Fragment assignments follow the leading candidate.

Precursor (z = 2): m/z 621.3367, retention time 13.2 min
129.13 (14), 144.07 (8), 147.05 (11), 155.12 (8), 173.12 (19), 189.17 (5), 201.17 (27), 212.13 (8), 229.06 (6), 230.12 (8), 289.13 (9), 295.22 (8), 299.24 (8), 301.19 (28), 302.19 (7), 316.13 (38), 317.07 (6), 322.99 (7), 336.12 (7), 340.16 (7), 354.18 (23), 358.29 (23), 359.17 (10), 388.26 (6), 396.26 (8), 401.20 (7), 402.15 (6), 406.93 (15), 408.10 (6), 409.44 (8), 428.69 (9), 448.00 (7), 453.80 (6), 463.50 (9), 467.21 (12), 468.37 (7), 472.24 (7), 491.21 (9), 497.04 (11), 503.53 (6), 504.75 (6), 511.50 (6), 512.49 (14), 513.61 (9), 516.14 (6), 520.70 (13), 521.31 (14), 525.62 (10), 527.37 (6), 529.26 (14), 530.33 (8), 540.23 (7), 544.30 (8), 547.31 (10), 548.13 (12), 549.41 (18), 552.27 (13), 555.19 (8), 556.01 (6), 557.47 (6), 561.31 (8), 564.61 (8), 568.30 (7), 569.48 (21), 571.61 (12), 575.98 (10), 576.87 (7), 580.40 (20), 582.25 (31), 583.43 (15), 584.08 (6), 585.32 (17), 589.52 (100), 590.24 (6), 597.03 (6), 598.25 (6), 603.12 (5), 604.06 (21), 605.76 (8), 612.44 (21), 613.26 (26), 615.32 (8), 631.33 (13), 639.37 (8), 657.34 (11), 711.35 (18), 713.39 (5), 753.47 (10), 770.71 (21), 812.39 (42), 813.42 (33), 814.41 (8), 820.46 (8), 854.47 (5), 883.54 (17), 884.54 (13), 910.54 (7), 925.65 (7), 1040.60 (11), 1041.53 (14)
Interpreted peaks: y1-H2O 129.13; y1 147.05; b2 155.12; b3 212.13; y3 358.29; y5 529.26; b6 585.32; precursor-H2O 2+ 612.44; y6 657.34; b7 713.39; b8-NH3 or y7-NH3 753.47; y7 or b8 770.71; y8 883.54
Proposed sequence: GPGM[Oxidation]ILKGNPNK
How sure: firm
Modified residues: oxidation on M4
Mass error: -0.8 ppm
Explained intensity: 14%
Backbone bonds with an ion: 7 of 11
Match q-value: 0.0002
Source protein: Transcription activator effector binding (Ccel_3263, B8I0Z6)
Residues: 128-139
Precursor neutral mass: 1240.659 Da
Stretches of unproven order: G1-P2, G8-N9, P10-N11

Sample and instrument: Sample details: organism: Ruminiclostridium cellulolyticum + Desulfovibrio vulgaris + Methanospirillum hungatei + Methanosaeta concilii; strain: H10 + Hildenborough + JF-1 + GP6; material: cells (quad-culture cell pellet); medium: modified VM medium with 10 g/L cellulose. Digested with trypsin. Setup: LTQ Orbitrap Elite, HCD. Fragment m/z values are accurate only to about 0.5.